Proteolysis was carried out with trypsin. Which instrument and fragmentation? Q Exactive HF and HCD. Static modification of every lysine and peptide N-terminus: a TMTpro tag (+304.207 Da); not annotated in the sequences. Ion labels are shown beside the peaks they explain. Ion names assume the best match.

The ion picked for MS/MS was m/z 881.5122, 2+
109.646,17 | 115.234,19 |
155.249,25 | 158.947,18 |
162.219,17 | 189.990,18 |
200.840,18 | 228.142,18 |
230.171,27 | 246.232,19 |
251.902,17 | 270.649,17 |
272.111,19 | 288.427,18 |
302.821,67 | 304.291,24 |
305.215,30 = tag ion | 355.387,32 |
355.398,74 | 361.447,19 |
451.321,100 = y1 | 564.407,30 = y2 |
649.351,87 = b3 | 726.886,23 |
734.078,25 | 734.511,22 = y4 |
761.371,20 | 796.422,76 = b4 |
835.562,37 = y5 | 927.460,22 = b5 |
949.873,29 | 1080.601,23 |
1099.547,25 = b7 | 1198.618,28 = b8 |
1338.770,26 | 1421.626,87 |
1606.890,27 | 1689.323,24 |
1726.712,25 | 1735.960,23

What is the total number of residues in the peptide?
10 amino acid residues.

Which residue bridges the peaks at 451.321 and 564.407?
The spacing comes out at 113.086. That corresponds to leucine or isoleucine (L/I), residue mass 113.084.

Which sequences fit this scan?
TNEFMTAVLK
Probability correct: 0.99

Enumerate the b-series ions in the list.
b3, b4, b5, b7 and b8.

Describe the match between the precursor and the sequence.
From the calculated m/z, 881.5069, an error of +6.0 ppm follows.